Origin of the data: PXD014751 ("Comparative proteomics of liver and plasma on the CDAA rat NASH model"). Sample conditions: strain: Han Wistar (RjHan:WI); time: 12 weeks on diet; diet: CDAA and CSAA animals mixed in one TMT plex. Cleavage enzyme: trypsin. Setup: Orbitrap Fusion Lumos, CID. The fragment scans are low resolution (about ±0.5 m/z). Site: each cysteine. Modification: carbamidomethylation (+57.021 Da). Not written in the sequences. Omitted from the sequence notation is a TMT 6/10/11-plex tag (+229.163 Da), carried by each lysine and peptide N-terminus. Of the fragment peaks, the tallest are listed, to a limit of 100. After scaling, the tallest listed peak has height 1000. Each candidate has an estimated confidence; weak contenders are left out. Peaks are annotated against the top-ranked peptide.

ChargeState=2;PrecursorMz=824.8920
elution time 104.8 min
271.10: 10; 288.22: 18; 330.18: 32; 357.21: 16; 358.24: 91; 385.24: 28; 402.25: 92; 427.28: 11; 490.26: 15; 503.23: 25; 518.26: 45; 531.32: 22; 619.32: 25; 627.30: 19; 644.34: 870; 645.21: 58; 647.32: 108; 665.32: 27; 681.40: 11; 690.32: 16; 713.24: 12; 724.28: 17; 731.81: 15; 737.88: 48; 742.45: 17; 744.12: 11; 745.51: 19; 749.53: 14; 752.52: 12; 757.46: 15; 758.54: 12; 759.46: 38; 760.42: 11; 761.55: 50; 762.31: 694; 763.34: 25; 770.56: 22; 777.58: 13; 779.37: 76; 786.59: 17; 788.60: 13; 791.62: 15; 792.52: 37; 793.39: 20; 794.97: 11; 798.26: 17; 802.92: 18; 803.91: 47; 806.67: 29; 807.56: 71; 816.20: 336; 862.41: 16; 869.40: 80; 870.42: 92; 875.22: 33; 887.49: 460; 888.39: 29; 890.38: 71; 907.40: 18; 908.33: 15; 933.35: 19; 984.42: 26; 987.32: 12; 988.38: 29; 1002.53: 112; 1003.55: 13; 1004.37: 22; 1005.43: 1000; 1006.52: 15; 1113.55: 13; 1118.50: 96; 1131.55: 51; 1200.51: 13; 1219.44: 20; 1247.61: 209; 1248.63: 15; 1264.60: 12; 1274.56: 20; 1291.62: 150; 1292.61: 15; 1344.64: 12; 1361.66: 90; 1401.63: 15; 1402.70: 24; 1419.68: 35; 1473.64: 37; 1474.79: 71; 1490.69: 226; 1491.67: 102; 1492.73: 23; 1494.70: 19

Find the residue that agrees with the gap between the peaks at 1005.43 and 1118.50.
The separation is 113.07, consistent with leucine or isoleucine (L/I) at residue mass 113.08.

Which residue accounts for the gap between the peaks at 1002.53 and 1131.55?
Spacing 129.02 -> glutamate (E), residue mass 129.04.

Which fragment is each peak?
402.25 [y(3) +NLR] | 531.32 [y(4) +E] | 644.34 [y(5) +L] | 759.46 [y(6) +D] | 887.49 [y(7) +Q] | 1002.53 [y(8) +D] | 1131.55 [y(9) +E] | 1291.62 [y(10) +C] | 358.24 [b(1) +Q] | 518.26 [b(2) +C] | 647.32 [b(3) +E] | 762.31 [b(4) +D] | 890.38 [b(5) +Q] | 1005.43 [b(6) +D] | 1118.50 [b(7) +L] | 1247.61 [b(8) +E] | 1361.66 [b(9) +N] | 1474.79 [b(10) +L] | 385.24 [y(3)-NH3] | 869.40 [y(7)-H2O] | 870.42 [y(7)-NH3] | 984.42 [y(8)-H2O] | 988.38 [b(6)-NH3] | 330.18 [a(1)] | 619.32 [a(3)] | 816.20 [precursor-H2O(2+)] | 645.21 [y(5) iso1] | 760.42 [y(6) iso1] | 763.34 [b(4) iso1] | 888.39 [y(7) iso1] | 1003.55 [y(8) iso1] | 1006.52 [b(6) iso1] | 1248.63 [b(8) iso1] | 1292.61 [y(10) iso1]

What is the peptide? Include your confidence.
QCEDQDLENLR
Estimated probability: 0.99

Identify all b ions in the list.
b1, b2, b3, b4, b5, b6, b7, b8, b9 and b10.

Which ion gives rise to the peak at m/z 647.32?
m/z 647.32 is labelled b(3), which refers to the first 3 residues (QCE), charge 1+.

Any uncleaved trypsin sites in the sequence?
Count: 0.

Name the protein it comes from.
Complement component C7 (C7, A0ABK0M8W6), residues 524 to 534.